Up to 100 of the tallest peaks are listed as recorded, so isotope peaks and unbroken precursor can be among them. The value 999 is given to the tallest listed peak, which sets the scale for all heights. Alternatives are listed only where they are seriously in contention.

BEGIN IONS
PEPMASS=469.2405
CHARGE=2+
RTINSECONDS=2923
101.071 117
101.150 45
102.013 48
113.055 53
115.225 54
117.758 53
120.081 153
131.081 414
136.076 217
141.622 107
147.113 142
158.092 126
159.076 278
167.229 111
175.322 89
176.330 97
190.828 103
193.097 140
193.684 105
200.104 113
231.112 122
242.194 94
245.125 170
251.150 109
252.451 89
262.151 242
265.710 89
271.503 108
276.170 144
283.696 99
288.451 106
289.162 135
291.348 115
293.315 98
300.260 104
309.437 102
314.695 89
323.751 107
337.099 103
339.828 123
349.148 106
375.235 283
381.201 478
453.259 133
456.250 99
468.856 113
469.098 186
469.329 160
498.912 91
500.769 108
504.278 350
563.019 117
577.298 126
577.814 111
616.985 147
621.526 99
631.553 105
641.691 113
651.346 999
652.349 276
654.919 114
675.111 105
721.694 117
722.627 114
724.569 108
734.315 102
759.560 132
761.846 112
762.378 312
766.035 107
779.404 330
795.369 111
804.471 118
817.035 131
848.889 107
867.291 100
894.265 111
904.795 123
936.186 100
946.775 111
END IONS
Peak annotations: 262.151 y2; 375.235 y3; 504.278 y4; 651.346 y5; 779.404 y6; 159.076 b2; 158.092 y1-NH3; 245.125 y2-NH3; 762.378 y6-NH3; 381.201 y6-H2O^2; 131.081 a2; 101.071 imm Q; 120.081 imm F; 652.349 y5+i
Possible identities:
* SAQFELSR, near certain, 99%
PTMs: none; Calculated mass: 936.4665 Da; Share of listed intensity explained: 38%; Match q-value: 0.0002; From protein: CBM20 domain-containing protein (CHLRE_09g415600v5, A0A2K3DFZ3); Order not fixed by the main ion series: S1-A2, S7-R8

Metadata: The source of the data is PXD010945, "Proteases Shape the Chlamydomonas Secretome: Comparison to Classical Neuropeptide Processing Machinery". The sample was taken from Chlamydomonas reinhardtii. Conditions of this sample: material: soluble secretome of mating gametes; extract: SDS-PAGE gel slice, tryptic digest. Digestion: trypsin. Instrument: Orbitrap Fusion.